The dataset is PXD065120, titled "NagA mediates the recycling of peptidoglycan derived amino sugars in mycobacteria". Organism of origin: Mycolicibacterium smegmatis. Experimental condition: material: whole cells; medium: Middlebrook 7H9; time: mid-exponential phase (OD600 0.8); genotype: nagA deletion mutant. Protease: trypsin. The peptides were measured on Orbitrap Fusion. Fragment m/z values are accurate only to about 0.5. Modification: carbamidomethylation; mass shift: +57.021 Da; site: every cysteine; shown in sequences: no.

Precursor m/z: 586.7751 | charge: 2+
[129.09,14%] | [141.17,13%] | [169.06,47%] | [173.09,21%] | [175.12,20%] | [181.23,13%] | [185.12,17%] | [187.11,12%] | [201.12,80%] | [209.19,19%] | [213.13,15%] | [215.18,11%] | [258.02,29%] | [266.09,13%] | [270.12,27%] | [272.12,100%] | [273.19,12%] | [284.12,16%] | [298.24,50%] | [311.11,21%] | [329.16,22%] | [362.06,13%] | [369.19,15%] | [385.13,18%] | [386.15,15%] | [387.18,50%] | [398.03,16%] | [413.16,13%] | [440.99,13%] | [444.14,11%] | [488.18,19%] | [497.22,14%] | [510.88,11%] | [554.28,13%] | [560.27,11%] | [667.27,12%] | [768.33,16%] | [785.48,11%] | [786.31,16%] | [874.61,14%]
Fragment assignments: 173.09 a2+, 201.12 b2+, 258.02 b3+, 272.12 y3-H2O+, 311.11 b4-H2O+, 329.16 b4+, 369.19 y4-H2O+, 387.18 y4+, 488.18 y5+, 667.27 b8-H2O+, 768.33 b9-H2O+, 786.31 b9+
Hits:
- AEGAAADVTPAEA, 0.90
Mods: none
Elemental formula: C48H77N13O21
Calculated monoisotopic mass: 1171.5357 Da
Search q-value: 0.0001
Protein: Polyribonucleotide nucleotidyltransferase (pnp, A0QVQ5)
Protein positions: 751-763
Neutral mass: 1171.536 Da